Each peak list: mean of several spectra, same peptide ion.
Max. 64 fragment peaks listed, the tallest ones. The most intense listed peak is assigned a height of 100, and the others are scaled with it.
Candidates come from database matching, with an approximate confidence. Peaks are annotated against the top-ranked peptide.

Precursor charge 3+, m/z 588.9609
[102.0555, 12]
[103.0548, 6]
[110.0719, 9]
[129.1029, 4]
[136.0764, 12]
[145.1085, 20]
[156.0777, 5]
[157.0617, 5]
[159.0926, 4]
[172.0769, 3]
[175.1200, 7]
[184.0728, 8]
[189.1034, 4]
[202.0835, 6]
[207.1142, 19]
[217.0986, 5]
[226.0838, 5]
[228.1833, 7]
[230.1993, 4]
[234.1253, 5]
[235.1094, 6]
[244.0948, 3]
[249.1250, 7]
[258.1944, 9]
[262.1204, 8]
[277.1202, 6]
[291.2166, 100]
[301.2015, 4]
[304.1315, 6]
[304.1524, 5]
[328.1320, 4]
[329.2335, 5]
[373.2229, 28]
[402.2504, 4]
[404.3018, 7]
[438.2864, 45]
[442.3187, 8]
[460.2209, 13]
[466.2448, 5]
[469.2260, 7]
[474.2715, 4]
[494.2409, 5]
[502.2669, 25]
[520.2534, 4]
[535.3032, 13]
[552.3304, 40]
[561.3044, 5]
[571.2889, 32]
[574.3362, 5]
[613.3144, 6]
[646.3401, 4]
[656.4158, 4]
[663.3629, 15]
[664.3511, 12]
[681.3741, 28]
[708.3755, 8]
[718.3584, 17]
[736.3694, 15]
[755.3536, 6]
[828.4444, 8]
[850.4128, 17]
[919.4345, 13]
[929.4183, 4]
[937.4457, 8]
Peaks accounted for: y1 +K[+144.1021] = 291.2166, y2 +F = 438.2864, y3 +N = 552.3304, y4 +E = 681.3741, y5 +F = 828.4444, b1 +[+144.1021]-L = 258.1944, b2 +D = 373.2229, b3 +E = 502.2669, b5 +SF = 736.3694, b6 +N = 850.4128, b7 +S = 937.4457, y3-NH3 = 535.3032, y4-H2O = 663.3629, y4-NH3 = 664.3511, b4-H2O = 571.2889, b5-H2O = 718.3584, b7-H2O = 919.4345, a1 = 230.1993, a3 = 474.2715, a5 = 708.3755, int NS-H2O = 184.0728, int NS = 202.0835, int SF-CO = 207.1142, int SF-H2O = 217.0986, int EN-H2O = 226.0838, int FN-CO = 234.1253, int SF = 235.1094, int EN = 244.0948, int FE-CO = 249.1250, int FN = 262.1204, int FE = 277.1202, immonium E = 102.0555, intact tag = 145.1085
Match: [+144.1021]-LDESFNSFENFK[+144.1021]
Posterior probability: 99%
Bond coverage: 10 of 11

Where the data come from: The sample material stems from Plasmodium falciparum. Frag. method: HCD.